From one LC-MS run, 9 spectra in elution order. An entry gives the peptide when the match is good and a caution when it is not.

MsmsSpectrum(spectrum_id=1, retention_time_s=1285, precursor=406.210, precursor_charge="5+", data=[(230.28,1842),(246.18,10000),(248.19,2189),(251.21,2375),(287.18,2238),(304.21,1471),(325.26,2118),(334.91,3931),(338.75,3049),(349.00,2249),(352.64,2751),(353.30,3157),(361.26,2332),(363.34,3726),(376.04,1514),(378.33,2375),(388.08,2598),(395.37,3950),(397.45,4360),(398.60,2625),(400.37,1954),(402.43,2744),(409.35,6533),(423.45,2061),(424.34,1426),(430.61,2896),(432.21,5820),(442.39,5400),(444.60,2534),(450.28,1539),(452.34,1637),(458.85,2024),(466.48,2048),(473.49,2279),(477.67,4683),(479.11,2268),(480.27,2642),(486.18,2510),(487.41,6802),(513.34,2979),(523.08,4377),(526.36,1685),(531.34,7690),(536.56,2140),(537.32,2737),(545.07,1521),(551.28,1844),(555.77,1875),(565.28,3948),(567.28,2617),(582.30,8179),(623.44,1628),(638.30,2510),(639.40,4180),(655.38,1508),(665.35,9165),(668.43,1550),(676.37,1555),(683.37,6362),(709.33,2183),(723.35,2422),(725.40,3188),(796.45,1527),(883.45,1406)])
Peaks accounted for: 246.18 is y2, 432.21 is y4, 531.34 is y5, 668.43 is y6, 334.91 is y6^2+, 725.40 is y7, 363.34 is y7^2+, 796.45 is y8, 883.45 is y9, 442.39 is y9^2+, 477.67 is y10^2+, 555.77 is y12^2+, 251.21 is b2, 450.28 is b4, 565.28 is b5, 409.35 is b7^2+, 458.85 is b8^2+, 487.41 is b9^2+, 513.34 is y5-H2O, 361.26 is y3 or b3-H2O
Assignment: LHKADDHVGVASAGHVADAR with an M+1 precursor (likely, 70%); else IHKADDHVGVASAGHVADAR with an M+1 precursor (long shot, 30%)

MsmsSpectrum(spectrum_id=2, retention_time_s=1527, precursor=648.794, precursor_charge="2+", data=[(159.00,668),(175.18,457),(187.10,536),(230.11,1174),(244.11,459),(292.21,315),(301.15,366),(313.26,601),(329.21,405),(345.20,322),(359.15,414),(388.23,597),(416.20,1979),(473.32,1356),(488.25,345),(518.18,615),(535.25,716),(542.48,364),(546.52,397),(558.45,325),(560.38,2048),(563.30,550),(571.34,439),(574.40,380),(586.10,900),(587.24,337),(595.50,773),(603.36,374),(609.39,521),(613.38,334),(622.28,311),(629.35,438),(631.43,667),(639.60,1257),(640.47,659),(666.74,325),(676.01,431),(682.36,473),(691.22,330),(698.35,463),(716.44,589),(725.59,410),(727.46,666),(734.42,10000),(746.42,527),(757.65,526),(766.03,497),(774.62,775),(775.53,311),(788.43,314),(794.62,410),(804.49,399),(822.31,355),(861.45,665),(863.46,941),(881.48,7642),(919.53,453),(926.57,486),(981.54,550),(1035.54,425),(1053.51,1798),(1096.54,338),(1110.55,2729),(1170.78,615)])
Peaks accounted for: 175.18 is y1, 473.32 is y5, 560.38 is y6, 734.42 is y8, 881.48 is y9, 1053.51 is y10, 1110.55 is y11, 187.10 is b2, 244.11 is b3, 563.30 is b5, 629.35 is y7-H2O, 716.44 is y8-H2O, 863.46 is y9-H2O, 1035.54 is y10-H2O, 388.23 is a4, 535.25 is a5, 622.28 is a6, 416.20 is b4 or y4, 639.60 is precursor-H2O^2+
Assignment: DAGD(+57.02)FSSSGGAIR (toss-up, 55%); else (+57.02)-DAGDFSSSGGAIR (long shot, 15%); else D(+57.02)AGDFSSSGGAIR (long shot, 5%)

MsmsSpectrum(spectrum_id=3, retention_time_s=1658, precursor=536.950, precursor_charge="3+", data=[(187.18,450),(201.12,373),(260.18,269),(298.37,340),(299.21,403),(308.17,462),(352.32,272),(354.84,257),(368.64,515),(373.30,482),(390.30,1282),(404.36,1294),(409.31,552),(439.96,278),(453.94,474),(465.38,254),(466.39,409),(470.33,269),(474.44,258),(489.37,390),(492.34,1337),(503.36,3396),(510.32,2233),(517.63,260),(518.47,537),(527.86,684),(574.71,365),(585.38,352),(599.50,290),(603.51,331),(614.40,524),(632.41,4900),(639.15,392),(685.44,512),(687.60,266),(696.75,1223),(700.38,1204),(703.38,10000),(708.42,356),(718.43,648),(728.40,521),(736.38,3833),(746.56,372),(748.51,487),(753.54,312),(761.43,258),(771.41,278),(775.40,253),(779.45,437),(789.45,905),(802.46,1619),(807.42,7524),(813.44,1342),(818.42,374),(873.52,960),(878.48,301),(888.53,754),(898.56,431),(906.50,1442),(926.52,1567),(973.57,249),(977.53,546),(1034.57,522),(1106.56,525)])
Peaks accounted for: 390.30 is y3, 503.36 is y4, 632.41 is y5, 703.38 is y6, 802.46 is y7, 873.52 is y8, 748.51 is y13^2+, 308.17 is b2, 409.31 is b3, 510.32 is b4, 736.38 is b6, 807.42 is b7, 404.36 is b7^2+, 906.50 is b8, 453.94 is b8^2+, 977.53 is b9, 489.37 is b9^2+, 1106.56 is b10, 614.40 is y5-H2O, 685.44 is y6-H2O, 492.34 is b4-H2O, 789.45 is b7-H2O, 888.53 is b8-H2O
Assignment: LH(+57.02)TTPEAVAELNTR (toss-up, 45%); else (+57.02)-LHTTPEAVAELNTR (long shot, 30%)

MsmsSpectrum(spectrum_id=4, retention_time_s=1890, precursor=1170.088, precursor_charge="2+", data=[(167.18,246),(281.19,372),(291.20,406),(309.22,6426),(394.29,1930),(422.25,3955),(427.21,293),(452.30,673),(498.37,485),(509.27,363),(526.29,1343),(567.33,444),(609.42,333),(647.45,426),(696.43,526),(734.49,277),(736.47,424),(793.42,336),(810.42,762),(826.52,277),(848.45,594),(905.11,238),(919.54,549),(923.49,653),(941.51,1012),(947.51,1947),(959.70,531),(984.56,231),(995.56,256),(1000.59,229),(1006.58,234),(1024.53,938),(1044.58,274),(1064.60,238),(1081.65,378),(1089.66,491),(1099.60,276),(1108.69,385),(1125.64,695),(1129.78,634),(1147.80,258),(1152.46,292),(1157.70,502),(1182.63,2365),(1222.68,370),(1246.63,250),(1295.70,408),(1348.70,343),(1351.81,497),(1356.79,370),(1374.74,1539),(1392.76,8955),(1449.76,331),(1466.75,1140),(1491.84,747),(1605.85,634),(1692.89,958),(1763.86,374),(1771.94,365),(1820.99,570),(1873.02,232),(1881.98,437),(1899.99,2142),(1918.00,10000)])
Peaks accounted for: 452.30 is y4, 567.33 is y5, 696.43 is y6, 810.42 is y7, 923.49 is y8, 1024.53 is y9, 1125.64 is y10, 1182.63 is y11, 1295.70 is y12, 1392.76 is y13, 1491.84 is y14, 1605.85 is y15, 1692.89 is y16, 1763.86 is y17, 1820.99 is y18, 1918.00 is y19, 959.70 is y19^2+, 309.22 is b3, 422.25 is b4, 647.45 is b7, 734.49 is b8, 848.45 is b9, 947.51 is b10, 1044.58 is b11, 1157.70 is b12, 793.42 is y7-NH3, 1006.58 is y9-H2O, 1108.69 is y10-NH3, 1374.74 is y13-H2O, 1899.99 is y19-H2O, 291.20 is b3-H2O, 281.19 is a3, 394.29 is a4, 919.54 is a10
Assignment: (+57.02)-GGHIPGASNVPIGTTLNEDGTFK (likely, 65%); else GGH(+57.02)IPGASNVPIGTTLNEDGTFK (long shot, 10%)

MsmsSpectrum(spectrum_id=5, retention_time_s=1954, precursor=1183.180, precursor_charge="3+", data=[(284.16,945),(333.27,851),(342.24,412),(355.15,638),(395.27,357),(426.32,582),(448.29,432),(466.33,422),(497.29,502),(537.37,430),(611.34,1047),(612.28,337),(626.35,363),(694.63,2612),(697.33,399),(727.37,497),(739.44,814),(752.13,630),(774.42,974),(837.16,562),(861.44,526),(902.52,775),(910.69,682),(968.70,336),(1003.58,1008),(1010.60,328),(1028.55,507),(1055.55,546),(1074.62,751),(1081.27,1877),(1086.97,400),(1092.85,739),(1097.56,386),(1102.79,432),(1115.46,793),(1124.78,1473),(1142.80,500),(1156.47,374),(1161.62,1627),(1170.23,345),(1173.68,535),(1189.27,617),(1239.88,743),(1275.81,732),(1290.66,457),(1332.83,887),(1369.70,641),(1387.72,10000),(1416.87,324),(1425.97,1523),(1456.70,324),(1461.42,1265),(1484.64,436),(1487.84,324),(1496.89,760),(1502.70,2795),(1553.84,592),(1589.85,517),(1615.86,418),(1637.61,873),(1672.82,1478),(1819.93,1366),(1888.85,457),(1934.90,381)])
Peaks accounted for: 333.27 is y3, 448.29 is y4, 611.34 is y5, 739.44 is y6, 902.52 is y7, 1003.58 is y8, 1074.62 is y9, 1161.62 is y10, 1290.66 is y11, 1387.72 is y12, 694.63 is y12^2+, 1502.70 is y13, 752.13 is y13^2+, 1615.86 is y14, 1672.82 is y15, 837.16 is y15^2+, 1819.93 is y16, 910.69 is y16^2+, 1934.90 is y17, 1081.27 is y19^2+, 1124.78 is y20^2+, 1189.27 is y21^2+, 1239.88 is y22^2+, 1332.83 is y24^2+, 1425.97 is y26^2+, 1461.42 is y27^2+, 1496.89 is y28^2+, 1589.85 is y30^2+, 626.35 is b7, 697.33 is b8, 1369.70 is y12-H2O, 1484.64 is y13-H2O, 1416.87 is y26-H2O^2+, 1487.84 is y28-H2O^2+, 537.37 is b6-H2O, 612.28 is y5 M+1
Assignment: AAEPADAAADDATESPEDFGIDPESATYKYDTGR with an M+1 precursor (near certain, 99%)
Molecular formula: C150H220N38O62
Calculated mass: 3545.5230 Da
Matched intensity: 73%

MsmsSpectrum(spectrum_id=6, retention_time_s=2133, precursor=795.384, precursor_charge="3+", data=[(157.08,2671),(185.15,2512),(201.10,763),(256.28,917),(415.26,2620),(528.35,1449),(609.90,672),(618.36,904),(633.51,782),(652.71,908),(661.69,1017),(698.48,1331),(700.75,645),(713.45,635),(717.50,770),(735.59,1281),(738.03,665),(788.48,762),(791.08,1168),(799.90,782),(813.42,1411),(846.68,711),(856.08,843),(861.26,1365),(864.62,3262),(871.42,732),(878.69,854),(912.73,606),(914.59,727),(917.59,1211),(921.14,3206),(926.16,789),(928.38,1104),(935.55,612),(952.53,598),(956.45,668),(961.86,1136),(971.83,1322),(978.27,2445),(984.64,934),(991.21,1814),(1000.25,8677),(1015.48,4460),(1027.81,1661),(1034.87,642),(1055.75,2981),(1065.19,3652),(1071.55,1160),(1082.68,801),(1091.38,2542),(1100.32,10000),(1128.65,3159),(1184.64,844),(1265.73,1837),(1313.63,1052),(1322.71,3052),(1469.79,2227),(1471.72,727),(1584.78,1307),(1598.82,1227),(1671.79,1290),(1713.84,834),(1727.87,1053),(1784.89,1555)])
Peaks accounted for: 415.26 is y3, 528.35 is y4, 698.48 is y6, 813.42 is y7, 1015.48 is y9, 1128.65 is y10, 1265.73 is y11, 633.51 is y11^2+, 1322.71 is y12, 1469.79 is y13, 735.59 is y13^2+, 1598.82 is y14, 799.90 is y14^2+, 1727.87 is y15, 864.62 is y15^2+, 921.14 is y16^2+, 971.83 is y17^2+, 1000.25 is y18^2+, 1100.32 is y20^2+, 185.15 is b2, 256.28 is b3, 914.59 is b9, 791.08 is y14-H2O^2+, 991.21 is y18-H2O^2+, 1055.75 is y19-H2O^2+, 928.38 is y8 or b18^2+
Assignment: ALAEGTIEEFGHLSDDAVIHMK with an M+1 precursor (very likely, 90%)
Molecular formula: C104H163N27O35S
Calculated mass: 2382.1526 Da
Matched intensity: 61%

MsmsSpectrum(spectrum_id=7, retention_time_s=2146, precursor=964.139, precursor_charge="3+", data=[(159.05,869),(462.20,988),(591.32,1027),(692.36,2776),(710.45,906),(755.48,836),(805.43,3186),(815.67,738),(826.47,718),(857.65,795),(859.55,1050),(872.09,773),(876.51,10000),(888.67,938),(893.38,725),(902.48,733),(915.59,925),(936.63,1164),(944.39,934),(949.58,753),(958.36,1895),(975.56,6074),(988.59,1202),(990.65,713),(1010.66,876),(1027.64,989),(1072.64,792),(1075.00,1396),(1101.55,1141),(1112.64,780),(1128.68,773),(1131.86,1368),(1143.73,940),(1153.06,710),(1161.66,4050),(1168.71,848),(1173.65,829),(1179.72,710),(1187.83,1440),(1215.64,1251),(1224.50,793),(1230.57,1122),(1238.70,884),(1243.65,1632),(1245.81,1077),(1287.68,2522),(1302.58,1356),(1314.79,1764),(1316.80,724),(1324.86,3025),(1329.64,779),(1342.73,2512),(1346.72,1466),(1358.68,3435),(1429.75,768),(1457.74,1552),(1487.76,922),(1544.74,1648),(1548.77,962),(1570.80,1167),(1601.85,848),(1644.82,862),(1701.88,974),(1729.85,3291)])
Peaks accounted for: -
Assignment: none found

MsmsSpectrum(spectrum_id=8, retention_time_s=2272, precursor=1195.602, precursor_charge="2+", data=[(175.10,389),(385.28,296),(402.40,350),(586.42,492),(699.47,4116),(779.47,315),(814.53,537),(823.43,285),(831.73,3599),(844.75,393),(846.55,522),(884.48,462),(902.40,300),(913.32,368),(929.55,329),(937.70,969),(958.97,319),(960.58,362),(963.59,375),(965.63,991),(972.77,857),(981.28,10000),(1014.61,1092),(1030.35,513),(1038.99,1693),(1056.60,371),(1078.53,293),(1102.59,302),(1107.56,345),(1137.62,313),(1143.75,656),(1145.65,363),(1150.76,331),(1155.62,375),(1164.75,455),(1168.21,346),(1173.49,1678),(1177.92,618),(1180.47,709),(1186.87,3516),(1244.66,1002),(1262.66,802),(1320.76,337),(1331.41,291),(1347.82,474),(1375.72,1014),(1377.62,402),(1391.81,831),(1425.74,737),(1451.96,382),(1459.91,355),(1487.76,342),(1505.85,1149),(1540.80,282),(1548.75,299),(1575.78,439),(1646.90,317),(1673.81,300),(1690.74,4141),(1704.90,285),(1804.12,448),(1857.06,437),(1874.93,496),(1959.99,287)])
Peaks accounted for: 175.10 is y1, 402.40 is y3, 586.42 is y5, 699.47 is y6, 814.53 is y7, 1014.61 is y9, 1143.75 is y10, 1244.66 is y11, 1391.81 is y12, 1505.85 is y13, 831.73 is y14^2+, 937.70 is y16^2+, 981.28 is y17^2+, 1038.99 is y18^2+, 884.48 is b8, 1145.65 is b10, 1375.72 is b12, 1575.78 is b14, 1690.74 is b15, 1874.93 is b17, 385.28 is y3-NH3, 1487.76 is y13-H2O, 1150.76 is y20-H2O^2+, 1673.81 is b15-NH3, 1959.99 is a18
Assignment: ALEDSPDRNFTETVDLAINLR with an M+1 precursor (near certain, 99%)
Molecular formula: C102H165N29O37
Calculated mass: 2388.1921 Da
Matched intensity: 63%

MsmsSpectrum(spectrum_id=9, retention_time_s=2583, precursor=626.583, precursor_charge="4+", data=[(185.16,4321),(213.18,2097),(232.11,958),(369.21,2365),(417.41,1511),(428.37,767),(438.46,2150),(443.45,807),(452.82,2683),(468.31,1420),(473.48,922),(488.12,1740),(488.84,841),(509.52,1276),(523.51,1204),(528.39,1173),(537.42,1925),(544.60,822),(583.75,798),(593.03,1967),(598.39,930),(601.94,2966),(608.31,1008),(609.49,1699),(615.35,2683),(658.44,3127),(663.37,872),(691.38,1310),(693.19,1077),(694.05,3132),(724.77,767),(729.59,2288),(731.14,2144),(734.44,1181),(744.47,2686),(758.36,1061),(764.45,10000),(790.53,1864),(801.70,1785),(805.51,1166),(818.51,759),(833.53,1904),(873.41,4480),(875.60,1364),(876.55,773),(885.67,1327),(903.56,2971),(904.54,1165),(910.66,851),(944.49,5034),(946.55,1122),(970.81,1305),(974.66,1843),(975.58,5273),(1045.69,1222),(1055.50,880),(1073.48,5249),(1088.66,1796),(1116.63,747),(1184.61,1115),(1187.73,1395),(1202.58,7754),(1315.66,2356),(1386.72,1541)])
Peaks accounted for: 232.11 is y2, 369.21 is y3, 468.31 is y4, 615.35 is y5, 744.47 is y6, 873.41 is y7, 944.49 is y8, 1073.48 is y9, 537.42 is y9^2+, 1202.58 is y10, 601.94 is y10^2+, 1315.66 is y11, 658.44 is y11^2+, 1386.72 is y12, 694.05 is y12^2+, 729.59 is y13^2+, 885.67 is y17^2+, 970.81 is y19^2+, 731.14 is y22^3+, 764.45 is y23^3+, 213.18 is b2, 790.53 is b9, 903.56 is b10, 974.66 is b11, 1045.69 is b12, 523.51 is b12^2+, 1116.63 is b13, 1187.73 is b14, 428.37 is y7-H2O^2+, 1055.50 is y9-H2O, 1184.61 is y10-H2O, 185.16 is a2, 875.60 is a10, 904.54 is b10 M+1
Assignment: VIVGGHGLGLAAAAIEEAEEFVHGR with an M+1 precursor (near certain, 99%)
Molecular formula: C111H176N32O34
Calculated mass: 2501.3027 Da
Matched intensity: 68%

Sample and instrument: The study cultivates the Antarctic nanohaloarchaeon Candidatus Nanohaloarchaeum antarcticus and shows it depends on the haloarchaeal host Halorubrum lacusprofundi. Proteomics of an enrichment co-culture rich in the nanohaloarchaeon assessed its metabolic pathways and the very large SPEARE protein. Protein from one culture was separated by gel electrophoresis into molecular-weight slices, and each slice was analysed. Conditions of this sample: run type: fraction series; organism: Candidatus Nanohaloarchaeum antarcticus with Halorubrum lacusprofundi (enrichment co-culture); material: cells (whole cell protein extract); extract: SDS-PAGE gel slice, in-gel trypsin digest; fraction: gel slice below 52 kDa. Digest: trypsin. The instrument was Orbitrap Fusion Lumos. MS2 resolution: low (0.5 m/z tolerance).